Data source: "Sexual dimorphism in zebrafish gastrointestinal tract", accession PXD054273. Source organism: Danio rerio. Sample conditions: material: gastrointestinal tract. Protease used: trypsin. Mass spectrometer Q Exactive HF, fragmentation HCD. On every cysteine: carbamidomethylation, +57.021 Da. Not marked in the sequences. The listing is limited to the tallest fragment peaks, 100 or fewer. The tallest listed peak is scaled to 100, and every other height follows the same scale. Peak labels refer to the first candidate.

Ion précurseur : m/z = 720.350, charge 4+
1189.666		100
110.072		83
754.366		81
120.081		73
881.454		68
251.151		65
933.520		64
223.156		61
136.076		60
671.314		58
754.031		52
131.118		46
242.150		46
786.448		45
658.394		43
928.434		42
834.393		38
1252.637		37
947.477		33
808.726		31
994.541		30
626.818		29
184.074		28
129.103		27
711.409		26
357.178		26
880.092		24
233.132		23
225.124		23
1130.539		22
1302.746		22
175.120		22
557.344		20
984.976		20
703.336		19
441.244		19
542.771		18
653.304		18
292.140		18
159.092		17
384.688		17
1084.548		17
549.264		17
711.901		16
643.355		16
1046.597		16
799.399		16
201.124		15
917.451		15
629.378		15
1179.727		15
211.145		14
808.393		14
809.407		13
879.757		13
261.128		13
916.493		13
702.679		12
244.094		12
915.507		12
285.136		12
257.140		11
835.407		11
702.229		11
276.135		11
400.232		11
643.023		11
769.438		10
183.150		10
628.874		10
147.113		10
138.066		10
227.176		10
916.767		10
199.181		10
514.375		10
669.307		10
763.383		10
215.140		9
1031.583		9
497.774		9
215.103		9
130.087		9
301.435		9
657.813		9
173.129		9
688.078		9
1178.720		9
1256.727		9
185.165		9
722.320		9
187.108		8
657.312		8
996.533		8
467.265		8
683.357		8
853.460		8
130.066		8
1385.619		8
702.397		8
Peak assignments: [(175.12, "y1"), (549.26, "y4"), (834.39, "y7"), (947.48, "y8"), (1084.55, "y9"), (542.77, "y9²⁺"), (1252.64, "y11"), (626.82, "y11²⁺"), (683.36, "y12²⁺"), (763.38, "y13²⁺"), (928.43, "y17²⁺"), (984.98, "y18²⁺"), (702.68, "y19³⁺"), (1130.54, "y21²⁺"), (754.03, "y21³⁺"), (808.39, "y22³⁺"), (879.76, "y24³⁺"), (242.15, "b2"), (357.18, "b3"), (754.37, "y13-H2O²⁺"), (225.12, "b2-NH3"), (292.14, "int(PGH)"), (110.07, "immonium H"), (136.08, "immonium Y"), (159.09, "immonium W"), (808.73, "y22³⁺ iso1"), (880.09, "y24³⁺ iso1")]
Ranking:
* LQDVYPGHIGSDACLPAHLLGDMWGR (0.99)
Modifications: only the fixed ones | Chemical formula: C127H192N36O37S2 | Share of listed intensity explained: 36% | Bonds covered: 15 of 25 | Source protein: Angiotensin-converting enzyme (ace2, E7F9E5) | Residues: 247-272 | Taxon: Danio rerio | Observed mass: 2877.371 Da | Residues whose order the peaks leave open: L1-Q2, P6-G7, G10-A13, P16-A17, L20-D22, M23-G25